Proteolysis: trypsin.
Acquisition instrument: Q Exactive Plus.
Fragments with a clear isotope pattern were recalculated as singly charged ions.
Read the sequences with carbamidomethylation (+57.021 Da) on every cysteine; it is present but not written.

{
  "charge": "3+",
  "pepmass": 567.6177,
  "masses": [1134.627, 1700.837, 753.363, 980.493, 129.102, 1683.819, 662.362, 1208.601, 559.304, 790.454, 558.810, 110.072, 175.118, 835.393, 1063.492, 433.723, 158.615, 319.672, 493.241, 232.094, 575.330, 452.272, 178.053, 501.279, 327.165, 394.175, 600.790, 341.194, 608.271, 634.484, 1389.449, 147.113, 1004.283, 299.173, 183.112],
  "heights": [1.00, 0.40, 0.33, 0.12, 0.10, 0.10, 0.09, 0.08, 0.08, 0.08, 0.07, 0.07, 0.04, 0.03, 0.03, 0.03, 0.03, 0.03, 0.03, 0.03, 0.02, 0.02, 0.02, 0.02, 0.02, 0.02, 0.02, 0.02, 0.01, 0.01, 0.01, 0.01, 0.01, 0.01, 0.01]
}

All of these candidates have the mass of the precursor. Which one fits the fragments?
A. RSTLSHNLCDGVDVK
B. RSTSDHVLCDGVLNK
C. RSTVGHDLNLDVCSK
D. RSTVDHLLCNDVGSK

Select C (RSTVGHDLNLDVCSK). The counts of b and y ions that match are 1 for A, 1 for B, 13 for C and 1 for D.

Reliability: 0.99
What each peak is: prec (1700.837); b7 (753.363); b9 (980.493); y1-H2O (129.102); b11 (1208.601); immonium H (110.072); y7 (835.393); y9 (1063.492); b8++ (433.723); b6++ (319.672); y4 (493.241); b5 (501.279); y3 (394.175); y10++ (600.790); y5 (608.271); y1 (147.113)